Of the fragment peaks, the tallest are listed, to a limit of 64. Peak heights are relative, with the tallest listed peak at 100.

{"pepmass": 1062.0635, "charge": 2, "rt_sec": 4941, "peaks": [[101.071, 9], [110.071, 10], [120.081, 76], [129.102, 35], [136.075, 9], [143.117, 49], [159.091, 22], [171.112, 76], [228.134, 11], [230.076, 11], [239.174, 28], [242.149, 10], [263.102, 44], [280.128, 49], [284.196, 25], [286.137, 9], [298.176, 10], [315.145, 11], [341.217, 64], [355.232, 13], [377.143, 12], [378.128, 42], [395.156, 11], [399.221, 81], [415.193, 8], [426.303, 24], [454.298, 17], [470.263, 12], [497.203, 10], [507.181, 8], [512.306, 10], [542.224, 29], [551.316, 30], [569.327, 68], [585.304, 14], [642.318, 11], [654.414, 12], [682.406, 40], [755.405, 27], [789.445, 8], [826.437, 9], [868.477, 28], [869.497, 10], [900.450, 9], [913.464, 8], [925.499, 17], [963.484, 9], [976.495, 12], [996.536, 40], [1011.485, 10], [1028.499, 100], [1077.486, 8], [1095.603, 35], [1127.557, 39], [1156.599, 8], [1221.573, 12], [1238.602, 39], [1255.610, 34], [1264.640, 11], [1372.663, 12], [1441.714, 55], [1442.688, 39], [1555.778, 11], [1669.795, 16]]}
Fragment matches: 101.07 is imm Q, 120.08 is imm F, 143.12 is a2, 159.09 is imm W, 171.11 is b2, 228.13 is int. QV, 230.08 is int. DN, 263.10 is y2-17, 280.13 is y2, 284.20 is b3, 286.14 is int. GLD, 315.15 is int. WQ, 341.22 is b4, 377.14 is y3-18, 378.13 is y3-17, 395.16 is y3, 399.22 is int. LGLD, 415.19 is int. DLW, 426.30 is a5, 454.30 is b5, 542.22 is y4, 551.32 is b6-18, 569.33 is b6, 654.41 is a7, 682.41 is b7, 868.48 is b8, 996.54 is b9, 1011.49 is y9-17, 1028.50 is y9, 1095.60 is b10, 1127.56 is y10, 1238.60 is y11-17, 1255.61 is y11, 1441.71 is y12, 1669.80 is y14
Peptide call: AVLGLDLWQVKSGTIFDNF (confidence 99%)
Matched intensity: 76%; Protein match: Calreticulin (Calr, P14211); Species: Mus musculus; Neutral mass: 2122.112 Da; Order not fixed by the main ion series: A1-V2, K11-I15, N18-F19

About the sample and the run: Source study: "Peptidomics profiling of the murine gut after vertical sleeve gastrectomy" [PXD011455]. Derived from Mus musculus. Sample conditions: extract: 80% acetonitrile supernatant, HLB solid phase extraction, reduced and alkylated peptides. Prep note: protease digestion skipped. Instrument | Q Exactive.